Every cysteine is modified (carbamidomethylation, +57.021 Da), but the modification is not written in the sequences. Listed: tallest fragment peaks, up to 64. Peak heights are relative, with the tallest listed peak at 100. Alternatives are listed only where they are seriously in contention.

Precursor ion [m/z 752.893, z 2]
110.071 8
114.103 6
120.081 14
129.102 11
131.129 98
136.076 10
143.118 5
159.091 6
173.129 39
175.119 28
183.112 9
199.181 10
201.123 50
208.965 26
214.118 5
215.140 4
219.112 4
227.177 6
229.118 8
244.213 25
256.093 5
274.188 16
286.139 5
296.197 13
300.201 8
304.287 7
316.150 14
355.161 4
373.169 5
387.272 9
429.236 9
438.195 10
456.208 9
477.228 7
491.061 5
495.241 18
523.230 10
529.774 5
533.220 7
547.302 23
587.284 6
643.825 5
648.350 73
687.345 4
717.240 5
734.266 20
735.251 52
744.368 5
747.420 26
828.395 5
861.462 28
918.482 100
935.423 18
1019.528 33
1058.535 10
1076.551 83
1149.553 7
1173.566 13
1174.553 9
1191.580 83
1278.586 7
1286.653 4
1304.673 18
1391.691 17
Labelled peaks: 175.119 y_1, 274.188 y_2, 387.272 y_3, 547.302 y_4, 648.350 y_5, 747.420 y_6, 861.462 y_7, 918.482 y_8, 1019.528 y_9, 1076.551 y_10, 1191.580 y_11, 1304.673 y_12, 1391.691 y_13, 201.123 b_2, 429.236 b_4, 1058.535 y_10-H2O, 529.774 y_10-H2O^2+, 1173.566 y_11-H2O, 1174.553 y_11-NH3, 587.284 y_11-H2O^2+, 1286.653 y_12-H2O, 643.825 y_12-H2O^2+, 687.345 y_13-H2O^2+, 183.112 b_2-H2O, 296.197 b_3-H2O, 173.129 a_2, 214.118 internal-NV, 229.118 internal-LD, 286.139 internal-LDG, 316.150 internal-SLD, 373.169 internal-SLDG
Ranked matches:
1. ISLDGTGNVTCIVR [very strong]
Formula: C62H109N19O22S
Monoisotopic mass: 1503.7715 Da
Explained intensity: 63%
Bond coverage: 13 of 13
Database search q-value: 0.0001
Protein's organism: Toxoplasma gondii
Residues whose order the peaks leave open: none

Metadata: Sampled organism(s): Toxoplasma gondii GT1. Experimental condition: material: tachyzoites. Protease for the digest: trypsin. Acquisition was done on Q Exactive.